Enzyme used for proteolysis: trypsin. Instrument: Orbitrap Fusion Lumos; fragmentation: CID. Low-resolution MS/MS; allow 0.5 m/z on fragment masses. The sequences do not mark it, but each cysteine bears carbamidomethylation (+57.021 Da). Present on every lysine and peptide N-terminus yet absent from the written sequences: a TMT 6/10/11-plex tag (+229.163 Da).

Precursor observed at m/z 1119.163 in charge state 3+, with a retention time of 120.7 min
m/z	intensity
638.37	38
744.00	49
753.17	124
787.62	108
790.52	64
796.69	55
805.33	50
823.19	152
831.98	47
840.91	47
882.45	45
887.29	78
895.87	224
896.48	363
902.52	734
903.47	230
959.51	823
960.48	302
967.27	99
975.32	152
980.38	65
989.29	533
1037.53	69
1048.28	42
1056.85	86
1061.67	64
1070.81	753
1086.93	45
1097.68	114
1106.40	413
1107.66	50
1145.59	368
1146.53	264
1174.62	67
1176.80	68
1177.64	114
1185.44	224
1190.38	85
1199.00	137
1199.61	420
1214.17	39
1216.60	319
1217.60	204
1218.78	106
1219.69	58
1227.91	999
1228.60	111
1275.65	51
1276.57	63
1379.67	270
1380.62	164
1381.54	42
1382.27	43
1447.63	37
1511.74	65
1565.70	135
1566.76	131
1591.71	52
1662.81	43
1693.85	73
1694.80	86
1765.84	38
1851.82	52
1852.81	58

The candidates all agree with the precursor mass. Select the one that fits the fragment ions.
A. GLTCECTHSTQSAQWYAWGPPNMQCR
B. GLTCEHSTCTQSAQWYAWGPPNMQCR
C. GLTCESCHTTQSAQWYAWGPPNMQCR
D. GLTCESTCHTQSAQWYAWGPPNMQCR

C fits best. Ion types: b and y; matched: 26 for A, 26 for B, 28 for C and 26 for D.

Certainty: almost certain, 99%
Assignments: 638.37 -> b9^2+; 753.17 -> b11^2+; 787.62 -> b12-H2O^2+; 790.52 -> b5; 805.33 -> y6; 823.19 -> b13-H2O^2+; 831.98 -> b13^2+; 895.87 -> b14^2+; 902.52 -> y7; 903.47 -> y7 isotope; 959.51 -> y8; 960.48 -> y8 isotope; 989.29 -> b15^2+; 1037.53 -> b7; 1061.67 -> b16-H2O^2+; 1070.81 -> b16^2+; 1106.40 -> b17^2+; 1145.59 -> y9; 1146.53 -> y9 isotope; 1174.62 -> b8; 1190.38 -> b18-H2O^2+; 1199.00 -> b18^2+; 1216.60 -> y10; 1217.60 -> y10 isotope; 1227.91 -> b19^2+; 1275.65 -> b9; 1379.67 -> y11; 1380.62 -> y11 isotope; 1565.70 -> y12; 1566.76 -> y12 isotope; 1662.81 -> b13; 1693.85 -> y13; 1694.80 -> y13 isotope; 1851.82 -> y15; 1852.81 -> y15 isotope